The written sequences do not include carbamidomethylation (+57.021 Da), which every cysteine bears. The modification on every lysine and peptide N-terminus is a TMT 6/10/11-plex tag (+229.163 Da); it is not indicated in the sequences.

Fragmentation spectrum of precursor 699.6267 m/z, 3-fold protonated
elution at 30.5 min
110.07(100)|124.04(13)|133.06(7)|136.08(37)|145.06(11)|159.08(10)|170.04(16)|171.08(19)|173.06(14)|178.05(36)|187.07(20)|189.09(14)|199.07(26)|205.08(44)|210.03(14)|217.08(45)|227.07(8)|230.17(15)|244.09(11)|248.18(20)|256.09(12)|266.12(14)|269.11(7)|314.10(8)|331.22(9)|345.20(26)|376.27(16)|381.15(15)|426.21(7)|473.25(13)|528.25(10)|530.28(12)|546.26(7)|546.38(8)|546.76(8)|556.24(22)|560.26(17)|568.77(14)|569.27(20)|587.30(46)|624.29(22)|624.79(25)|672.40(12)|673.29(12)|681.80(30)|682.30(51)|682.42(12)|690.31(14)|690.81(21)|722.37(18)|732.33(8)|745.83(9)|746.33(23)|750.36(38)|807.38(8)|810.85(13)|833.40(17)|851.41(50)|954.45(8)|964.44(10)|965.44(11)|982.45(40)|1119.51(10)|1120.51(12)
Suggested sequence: DQGGYTMHQDQEGDTDA
Estimated confidence: confident, 99%
Molecular formula: C81[13C]4H126N23[15N]O36S
Monoisotopic mass: 2095.8592 Da
Error: -0.4 ppm
Bond coverage: 12 of 16
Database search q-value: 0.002
Protein: Microtubule-associated protein tau (MAPT, P10636)
Location: 25-41
Protein's organism: Homo sapiens
Stretches of unproven order: E12-T15, D16-A17
Ions assigned: immonium H 110.07, immonium Y 136.08, internal-GD-CO 145.06, internal-GD 173.06, y2-H2O 187.07, internal-DT-CO 189.09, internal-DT-H2O 199.07, y2 205.08, internal-DT 217.08, whole tag 230.17, internal-QD 244.09, internal-HQ 266.12, internal-MH 269.11, b1 345.20, internal-HQD 381.15, b2 473.25, b3 530.28, b8++ 560.26, b4 587.30, b9++ 624.29, b9++ isotope 624.79, b10-NH3++ 673.29, b10++ 681.80, a5 722.37, b11++ 745.83, b5 750.36, b6-H2O 833.40, b6 851.41, a7 954.45, b7-H2O 964.44, b7-H2O isotope 965.44, b7 982.45, b8 1119.51, b8 isotope 1120.51

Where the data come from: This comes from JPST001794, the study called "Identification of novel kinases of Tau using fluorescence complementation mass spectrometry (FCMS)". organism=Homo sapiens. The sample: treatment: in vitro phosphorylation by ZAP70. The protein sample was treated with trypsin for digestion.